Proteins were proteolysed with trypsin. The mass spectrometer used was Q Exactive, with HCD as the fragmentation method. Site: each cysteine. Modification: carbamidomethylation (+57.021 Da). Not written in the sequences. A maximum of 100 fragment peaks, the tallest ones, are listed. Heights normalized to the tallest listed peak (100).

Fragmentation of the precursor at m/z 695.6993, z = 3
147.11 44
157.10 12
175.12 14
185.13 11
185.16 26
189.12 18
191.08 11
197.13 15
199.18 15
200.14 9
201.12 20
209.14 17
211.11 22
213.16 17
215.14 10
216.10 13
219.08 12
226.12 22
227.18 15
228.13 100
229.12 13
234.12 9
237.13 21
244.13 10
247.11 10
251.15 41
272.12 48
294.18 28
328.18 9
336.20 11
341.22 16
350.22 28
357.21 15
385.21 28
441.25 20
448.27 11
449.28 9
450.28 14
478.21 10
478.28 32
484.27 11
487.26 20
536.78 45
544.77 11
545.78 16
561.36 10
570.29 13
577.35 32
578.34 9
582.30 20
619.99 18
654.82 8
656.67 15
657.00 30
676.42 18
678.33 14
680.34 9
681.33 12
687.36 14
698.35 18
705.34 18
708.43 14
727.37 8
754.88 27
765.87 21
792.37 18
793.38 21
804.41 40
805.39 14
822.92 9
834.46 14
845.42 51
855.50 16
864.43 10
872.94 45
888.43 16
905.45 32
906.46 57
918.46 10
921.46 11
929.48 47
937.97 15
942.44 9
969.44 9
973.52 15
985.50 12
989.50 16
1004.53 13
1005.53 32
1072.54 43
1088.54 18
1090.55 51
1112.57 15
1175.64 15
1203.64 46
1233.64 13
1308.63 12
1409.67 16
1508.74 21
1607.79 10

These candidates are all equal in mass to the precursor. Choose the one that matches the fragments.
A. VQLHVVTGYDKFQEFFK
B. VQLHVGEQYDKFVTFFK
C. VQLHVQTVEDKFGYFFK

The answer is A.

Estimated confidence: very strong
Peak identities:
y(1)	147.11
y(2)	294.18
y(3)	441.25
y(4)	570.29
y(5)	698.35
y(6)	845.42
y(7)	973.52
y(7)++	487.26
y(8)	1088.54
y(8)++	544.77
y(10)	1308.63
y(10)++	654.82
y(11)	1409.67
y(11)++	705.34
y(12)	1508.74
y(12)++	754.88
y(13)	1607.79
y(13)++	804.41
y(14)++	872.94
y(14)+++	582.30
y(15)++	929.48
y(15)+++	619.99
b(2)	228.13
b(3)	341.22
b(4)	478.28
b(5)	577.35
b(6)	676.42
b(10)	1112.57
b(14)++	822.92
y(5)-H2O	680.34
y(5)-NH3	681.33
y(14)-NH3++	864.43
b(2)-NH3	211.11
a(2)	200.14
a(4)	450.28
internal HVV	336.20
internal LHV	350.22
internal VVTG	357.21